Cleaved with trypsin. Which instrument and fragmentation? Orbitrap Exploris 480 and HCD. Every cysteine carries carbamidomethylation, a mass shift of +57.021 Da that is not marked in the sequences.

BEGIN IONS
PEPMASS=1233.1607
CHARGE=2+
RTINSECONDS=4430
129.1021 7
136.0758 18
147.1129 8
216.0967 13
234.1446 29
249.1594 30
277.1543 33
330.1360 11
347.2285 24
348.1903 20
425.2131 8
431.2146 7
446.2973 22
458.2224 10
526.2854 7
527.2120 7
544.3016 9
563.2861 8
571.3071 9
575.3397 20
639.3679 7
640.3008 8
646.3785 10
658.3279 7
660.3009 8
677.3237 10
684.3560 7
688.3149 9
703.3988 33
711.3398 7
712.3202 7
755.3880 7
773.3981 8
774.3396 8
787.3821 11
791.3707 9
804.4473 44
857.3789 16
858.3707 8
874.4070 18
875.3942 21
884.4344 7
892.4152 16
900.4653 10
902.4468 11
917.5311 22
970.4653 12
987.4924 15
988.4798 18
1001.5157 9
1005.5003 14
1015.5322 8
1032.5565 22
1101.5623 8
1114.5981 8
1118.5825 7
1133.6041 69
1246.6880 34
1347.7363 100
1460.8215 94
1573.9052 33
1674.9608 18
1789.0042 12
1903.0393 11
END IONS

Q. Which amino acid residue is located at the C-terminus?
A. It is lysine (K).

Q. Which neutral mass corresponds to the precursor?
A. The value is 2464.307 Da, the product of (m/z − 1.00728) and 2.

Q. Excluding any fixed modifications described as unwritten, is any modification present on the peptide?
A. No, nothing to report.

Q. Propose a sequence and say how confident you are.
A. IYASQNNTIITITDITGAEVISK
Certainty: 99%

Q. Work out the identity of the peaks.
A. 129.10 [y1-H2O], 136.08 [immonium Y], 147.11 [y1], 216.10 [int(SQ)], 234.14 [y2], 249.16 [a2], 277.15 [b2], 347.23 [y3], 348.19 [b3], 431.21 [int(TITD)], 446.30 [y4], 563.29 [b5], 575.34 [y5], 646.38 [y6], 660.30 [b6-NH3], 677.32 [b6], 703.40 [y7], 774.34 [b7-NH3], 791.37 [b7], 804.45 [y8], 874.41 [b8-H2O], 875.39 [b8-NH3], 892.42 [b8], 917.53 [y9], 987.49 [b9-H2O], 988.48 [b9-NH3], 1005.50 [b9], 1015.53 [y10-NH3], 1032.56 [y10], 1101.56 [b10-NH3], 1118.58 [b10], 1133.60 [y11], 1246.69 [y12], 1347.74 [y13], 1460.82 [y14], 1573.91 [y15], 1674.96 [y16], 1789.00 [y17], 1903.04 [y18]

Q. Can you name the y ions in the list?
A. y1, y2, y3, y4, y5, y6, y7, y8, y9, y10, y11, y12, y13, y14, y15, y16, y17 and y18.